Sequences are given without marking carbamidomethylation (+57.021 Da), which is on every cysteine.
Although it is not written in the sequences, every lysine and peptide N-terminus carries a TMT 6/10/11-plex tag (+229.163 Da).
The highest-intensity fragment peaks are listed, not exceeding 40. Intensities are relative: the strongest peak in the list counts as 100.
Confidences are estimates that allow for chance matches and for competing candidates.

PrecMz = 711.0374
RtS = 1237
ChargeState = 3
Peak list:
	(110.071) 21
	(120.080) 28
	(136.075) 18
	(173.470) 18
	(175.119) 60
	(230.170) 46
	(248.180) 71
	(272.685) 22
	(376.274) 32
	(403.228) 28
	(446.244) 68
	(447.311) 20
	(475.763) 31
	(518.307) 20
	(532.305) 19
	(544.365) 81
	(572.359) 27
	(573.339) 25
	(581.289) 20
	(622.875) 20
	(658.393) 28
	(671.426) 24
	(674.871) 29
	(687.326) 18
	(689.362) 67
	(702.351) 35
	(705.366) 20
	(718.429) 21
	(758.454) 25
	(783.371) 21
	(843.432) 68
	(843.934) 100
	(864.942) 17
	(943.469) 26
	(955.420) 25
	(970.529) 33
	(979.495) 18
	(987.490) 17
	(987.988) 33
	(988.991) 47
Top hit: TDPEAFRDPN[Deamidated]SLAIGAAR 0.65 / something else 0.35
Measured neutral mass: 2130.090 Da
Identified fragments: imm. F 120.080, y1 175.119, whole tag 230.170, b2 446.244, b8++ 581.289, b10++ 687.326, p-NH3+++ 705.366, y8 758.454, y16++ 843.432, y16++ 13C 843.934, b16++ 943.469, y10 970.529

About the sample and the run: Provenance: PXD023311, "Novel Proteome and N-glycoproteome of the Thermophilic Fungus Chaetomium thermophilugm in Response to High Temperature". The biological source of the sample is Thermochaetoides thermophila. Sample details: strain: CGMCC 3.17990; material: mycelium; medium: CCM medium; time: 3 days growth; temperature: 30, 50 and 55 °C mixed in one TMT set; fraction: 10. Protease used: trypsin. Fragmentation was carried out by HCD, with Q Exactive Plus as the instrument.